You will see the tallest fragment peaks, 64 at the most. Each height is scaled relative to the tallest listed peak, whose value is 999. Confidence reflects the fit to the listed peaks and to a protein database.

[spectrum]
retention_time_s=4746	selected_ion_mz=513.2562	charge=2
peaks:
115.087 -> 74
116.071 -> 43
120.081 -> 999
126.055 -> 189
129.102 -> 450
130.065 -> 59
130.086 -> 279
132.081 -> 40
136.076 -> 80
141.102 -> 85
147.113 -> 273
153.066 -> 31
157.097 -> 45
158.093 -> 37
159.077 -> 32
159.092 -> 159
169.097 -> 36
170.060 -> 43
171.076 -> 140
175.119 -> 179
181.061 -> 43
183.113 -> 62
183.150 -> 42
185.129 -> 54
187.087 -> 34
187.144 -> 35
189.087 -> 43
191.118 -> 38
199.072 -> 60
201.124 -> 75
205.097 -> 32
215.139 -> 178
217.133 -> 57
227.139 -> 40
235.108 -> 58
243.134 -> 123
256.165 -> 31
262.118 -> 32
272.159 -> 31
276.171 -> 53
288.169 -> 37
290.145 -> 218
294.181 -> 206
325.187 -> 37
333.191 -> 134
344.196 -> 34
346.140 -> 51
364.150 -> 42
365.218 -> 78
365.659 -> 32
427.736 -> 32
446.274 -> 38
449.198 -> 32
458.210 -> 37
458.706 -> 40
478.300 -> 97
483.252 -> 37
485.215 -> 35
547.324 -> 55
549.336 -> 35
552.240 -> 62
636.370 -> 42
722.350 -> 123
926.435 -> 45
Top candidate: VGFGLFDDR - very strong, 99%
Chemical formula: C47H68N12O14; Calculated mass: 1024.4978 Da; Mass error: +0.1 ppm; Intensity explained: 38%; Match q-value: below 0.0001; From protein: Serine-protein kinase RsbW (rsbW, A0A0B6AMR2); Position in protein: 69-77; Observed mass: 1024.498 Da; Stretches of unproven order: G4-L5, F6-D7
Peaks accounted for: 120.08 imm F, 129.10 a2, 157.10 b2, 158.09 y1-NH3, 175.12 y1, 262.12 GFG internal, 276.17 a3, 290.15 y2, 552.24 y4, 722.35 y6, 926.44 y8

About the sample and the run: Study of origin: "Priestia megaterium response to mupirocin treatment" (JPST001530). Sample: Priestia megaterium NBRC 15308 = ATCC 14581. Recorded for this sample: strain: NBRC 15308 (ATCC 14581). Digestion protease: trypsin. Spectra were acquired on Q Exactive.